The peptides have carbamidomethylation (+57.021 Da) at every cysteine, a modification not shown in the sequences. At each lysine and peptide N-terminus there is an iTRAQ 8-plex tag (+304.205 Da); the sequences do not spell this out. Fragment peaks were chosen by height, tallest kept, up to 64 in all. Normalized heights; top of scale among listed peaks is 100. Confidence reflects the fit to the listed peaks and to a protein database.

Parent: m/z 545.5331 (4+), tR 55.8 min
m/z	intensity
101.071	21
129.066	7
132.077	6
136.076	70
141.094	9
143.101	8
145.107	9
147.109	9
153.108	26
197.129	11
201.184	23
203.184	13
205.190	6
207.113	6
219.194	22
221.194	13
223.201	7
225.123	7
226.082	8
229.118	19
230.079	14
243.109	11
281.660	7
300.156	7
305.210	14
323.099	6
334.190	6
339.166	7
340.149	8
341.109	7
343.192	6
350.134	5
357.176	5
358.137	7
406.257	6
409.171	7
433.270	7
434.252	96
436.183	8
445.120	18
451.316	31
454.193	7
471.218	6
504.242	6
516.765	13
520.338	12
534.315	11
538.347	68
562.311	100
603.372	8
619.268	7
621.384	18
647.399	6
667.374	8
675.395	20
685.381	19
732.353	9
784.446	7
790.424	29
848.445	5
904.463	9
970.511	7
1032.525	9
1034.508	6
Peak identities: 451.32 [y1 +K], 538.35 [y2 +S], 685.38 [y3 +M(+15.99)], 343.19 [y3^2], 848.45 [y4 +Y], 1034.51 [y6 +DA], 434.25 [b1 +E], 562.31 [b2 +Q], 675.40 [b3 +L], 790.42 [b4 +D], 904.46 [b5 +N], 1032.53 [b6 +Q], 520.34 [y2-H2O], 621.38 [y3-CH4SO], 667.37 [y3-H2O], 334.19 [y3-H2O^2], 784.45 [y4-CH4SO], 970.51 [y6-CH4SO], 406.26 [a1], 534.32 [a2], 647.40 [a3], 229.12 [int(LD)], 230.08 [int(DN)], 243.11 [int(NQ)], 300.16 [int(LDA)], 350.13 [int(DAY)], 357.18 [int(QLD)], 358.14 [int(DNQ)], 471.22 [int(QLDN)], 101.07 [Imm-Q], 136.08 [Imm-Y], 305.21 [tag ion]
Proposed peptide: EQLDNQLDAYM(+15.99)SK, 0.99
Molecular formula: C79[13C]14H151N23[15N]2O32S; Monoisotopic mass: 2178.1088 Da; Mass error: -2.5 ppm; Share of listed intensity explained: 68%; Cleavages seen: 11 of 12; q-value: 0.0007; Residues whose order the peaks leave open: D8-A9

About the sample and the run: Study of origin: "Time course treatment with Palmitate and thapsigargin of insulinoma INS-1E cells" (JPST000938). The sample material stems from Rattus rattus. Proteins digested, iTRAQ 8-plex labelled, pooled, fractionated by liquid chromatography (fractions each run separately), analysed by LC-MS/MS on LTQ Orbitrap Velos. Experimental condition: material: INS-1E insulinoma cells; strain: INS-1E. Protein digestion was performed with trypsin. Instrument = LTQ Orbitrap Velos; fragmentation = HCD.